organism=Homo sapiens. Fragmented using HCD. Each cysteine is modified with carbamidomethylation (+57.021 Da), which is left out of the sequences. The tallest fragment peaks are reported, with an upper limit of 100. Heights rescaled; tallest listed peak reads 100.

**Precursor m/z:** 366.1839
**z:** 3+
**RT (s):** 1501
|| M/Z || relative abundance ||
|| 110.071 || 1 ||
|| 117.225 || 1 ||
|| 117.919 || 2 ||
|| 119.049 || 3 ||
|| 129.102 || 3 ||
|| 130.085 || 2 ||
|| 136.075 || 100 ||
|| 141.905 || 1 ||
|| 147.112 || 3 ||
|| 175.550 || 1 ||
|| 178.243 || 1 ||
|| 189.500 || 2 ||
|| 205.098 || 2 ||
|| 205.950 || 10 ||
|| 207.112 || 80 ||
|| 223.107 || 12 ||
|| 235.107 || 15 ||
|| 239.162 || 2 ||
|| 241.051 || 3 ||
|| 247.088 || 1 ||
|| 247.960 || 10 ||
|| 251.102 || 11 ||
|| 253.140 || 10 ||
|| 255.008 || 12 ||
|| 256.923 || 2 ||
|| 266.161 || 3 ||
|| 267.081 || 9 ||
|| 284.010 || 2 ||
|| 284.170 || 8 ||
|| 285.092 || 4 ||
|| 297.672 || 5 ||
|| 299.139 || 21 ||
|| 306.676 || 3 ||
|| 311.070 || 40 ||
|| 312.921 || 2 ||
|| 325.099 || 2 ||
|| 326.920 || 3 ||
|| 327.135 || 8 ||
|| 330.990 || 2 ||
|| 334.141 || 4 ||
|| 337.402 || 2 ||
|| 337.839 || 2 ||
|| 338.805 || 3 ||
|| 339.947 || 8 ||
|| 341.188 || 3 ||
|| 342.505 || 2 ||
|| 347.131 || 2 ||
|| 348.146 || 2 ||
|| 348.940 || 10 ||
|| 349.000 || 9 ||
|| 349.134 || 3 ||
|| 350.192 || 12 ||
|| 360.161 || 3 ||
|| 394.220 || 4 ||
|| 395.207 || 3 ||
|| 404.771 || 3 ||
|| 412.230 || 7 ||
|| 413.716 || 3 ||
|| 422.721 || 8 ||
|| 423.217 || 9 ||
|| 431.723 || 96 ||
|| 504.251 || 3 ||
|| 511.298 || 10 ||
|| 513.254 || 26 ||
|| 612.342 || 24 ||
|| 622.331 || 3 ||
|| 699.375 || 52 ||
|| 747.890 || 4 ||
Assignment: AYYSTVQHK
Chance of being right: 99%
PTMs: none
Precursor error: -4.6 ppm
Intensity explained: 73%
Bonds covered: 8 of 8
Source protein: 4'-phosphopantetheine phosphatase (PANK4, Q9NVE7)
Position in protein: 49-57
Protein's organism: Homo sapiens
Measured neutral mass: 1095.530 Da
Order not shown by the fragments: none
Labelled peaks: 110.071 (imm(H)), 129.102 (y1-H2O+), 130.085 (y1-NH3+), 136.075 (imm(Y)), 147.112 (y1+), 207.112 (a2+), 223.107 (int. YS-CO), 235.107 (b2+), 251.102 (int. YS), 266.161 (y2-H2O+), 284.170 (y2+), 297.672 (y5-H2O++), 299.139 (int. YY-CO), 306.676 (y5++), 327.135 (int. YY), 341.188 (y6-H2O++), 342.505 (y8+++), 350.192 (y6++), 394.220 (y3-H2O+), 395.207 (y3-NH3+), 412.230 (y3+), 422.721 (y7-H2O++), 431.723 (y7++), 504.251 (y8-H2O++), 511.298 (y4+), 513.254 (y8++), 612.342 (y5+), 699.375 (y6+)